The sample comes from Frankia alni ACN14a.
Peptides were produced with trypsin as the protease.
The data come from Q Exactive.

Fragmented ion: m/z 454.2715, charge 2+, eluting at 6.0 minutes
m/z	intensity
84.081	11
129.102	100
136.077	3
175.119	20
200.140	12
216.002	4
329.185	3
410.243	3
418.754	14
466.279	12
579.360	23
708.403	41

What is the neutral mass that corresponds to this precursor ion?
That works out to 906.528 Da: (m/z − 1.00728) × 2.

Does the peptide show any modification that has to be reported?
Modifications to report: none.

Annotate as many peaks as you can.
175.119: y1 +R, 466.279: y3 +YK, 579.360: y4 +L, 708.403: y5 +E, 418.754: y6(2+) +K, 200.140: b2 +AK, 329.185: b3 +E, 410.243: y6-NH3(2+), 84.081: imm K-NH3, 136.077: imm Y

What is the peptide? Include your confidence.
AKELYKR, very strong, 99%